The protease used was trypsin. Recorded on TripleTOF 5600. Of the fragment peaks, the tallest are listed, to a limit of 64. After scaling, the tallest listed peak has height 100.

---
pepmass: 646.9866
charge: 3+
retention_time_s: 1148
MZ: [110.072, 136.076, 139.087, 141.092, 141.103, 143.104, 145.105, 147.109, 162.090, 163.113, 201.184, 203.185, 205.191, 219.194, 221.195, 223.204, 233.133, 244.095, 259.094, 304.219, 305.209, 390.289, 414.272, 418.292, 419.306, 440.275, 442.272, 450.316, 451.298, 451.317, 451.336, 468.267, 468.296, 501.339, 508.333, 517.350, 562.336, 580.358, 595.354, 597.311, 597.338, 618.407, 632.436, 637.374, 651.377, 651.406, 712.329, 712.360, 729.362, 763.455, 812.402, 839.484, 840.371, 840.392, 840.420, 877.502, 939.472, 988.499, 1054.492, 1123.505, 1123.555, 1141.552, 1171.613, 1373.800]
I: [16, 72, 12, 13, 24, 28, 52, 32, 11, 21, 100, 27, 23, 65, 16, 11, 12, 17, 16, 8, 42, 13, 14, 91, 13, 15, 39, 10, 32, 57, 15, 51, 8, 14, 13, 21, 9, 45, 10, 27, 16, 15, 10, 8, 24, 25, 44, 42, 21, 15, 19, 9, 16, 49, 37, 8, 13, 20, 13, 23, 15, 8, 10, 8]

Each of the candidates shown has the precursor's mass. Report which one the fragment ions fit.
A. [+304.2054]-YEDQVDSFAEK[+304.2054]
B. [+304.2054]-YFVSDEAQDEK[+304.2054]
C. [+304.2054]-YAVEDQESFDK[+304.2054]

Answer: A

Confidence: secure, 99%
What each peak is: Y immonium at 136.076 | tag ion at 305.209 | a1 at 440.275 | y1 at 451.317 | b1 at 468.267 | y2 at 580.358 | b2 at 597.311 | y3 at 651.406 | b3 at 712.360 | a4 at 812.402 | b4 at 840.392 | b5 at 939.472 | b6 at 1054.492 | b7-18 at 1123.505 | b7 at 1141.552